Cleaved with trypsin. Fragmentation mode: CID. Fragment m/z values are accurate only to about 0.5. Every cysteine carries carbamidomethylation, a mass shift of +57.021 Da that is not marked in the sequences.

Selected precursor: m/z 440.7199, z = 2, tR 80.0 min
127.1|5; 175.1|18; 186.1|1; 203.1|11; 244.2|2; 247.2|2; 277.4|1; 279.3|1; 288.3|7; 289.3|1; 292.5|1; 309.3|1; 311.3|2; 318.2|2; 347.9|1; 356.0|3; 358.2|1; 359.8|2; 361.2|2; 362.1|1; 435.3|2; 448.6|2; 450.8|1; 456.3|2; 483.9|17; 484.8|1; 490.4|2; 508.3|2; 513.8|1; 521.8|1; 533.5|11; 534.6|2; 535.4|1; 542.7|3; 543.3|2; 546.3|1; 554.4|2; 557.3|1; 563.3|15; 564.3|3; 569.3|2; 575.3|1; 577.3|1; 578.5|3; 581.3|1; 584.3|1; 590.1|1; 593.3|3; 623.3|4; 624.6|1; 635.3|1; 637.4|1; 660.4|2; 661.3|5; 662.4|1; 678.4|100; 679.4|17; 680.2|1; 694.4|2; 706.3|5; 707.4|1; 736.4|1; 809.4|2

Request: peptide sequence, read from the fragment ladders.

Converting the precursor at m/z 440.7199 (2+) to neutral mass gives 879.425 Da.

Here is the y series, read from the C-terminus and starting from water plus a proton (19.018):
y2 288.3: +269.3 = maybe L/I + R; order not shown
y3 435.3: +147.0 = F
y4 563.3: +128.0 = K/Q
y5 678.4: +115.1 = D
y6 809.4: +131.0 = M
End of the y ladder to MH+: 71.0 = A

b-ion series, N-terminus onward, starting at 1.007 (a proton):
b2 203.1: +202.1 = maybe A + M, or D + S, or T + T; order not shown
b3 318.2: +115.1 = D
b5 593.3: +275.1 = maybe C(+57.02) + D, or F + K/Q, or K/Q + M(+15.99); order not shown
b6 706.3: +113.0 = L/I
From the final b ion to the full peptide (MH+, water subtracted): 156.1 = R

Answer: the peptide is AMDQFLR, with calculated mass 879.427 Da. The mass differences alone cannot distinguish L from I or K from Q.

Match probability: 99%
Peak annotations: y1 or a2 175.1; b2 203.1; y2 288.3; b3 318.2; y3 435.3; y4 563.3; y4 M+1 564.3; b5 593.3; y5-H2O 660.4; y5-NH3 661.3; y5-NH3 M+1 662.4; y5 678.4; y5 M+1 679.4; b6 706.3; b6 M+1 707.4; y6 809.4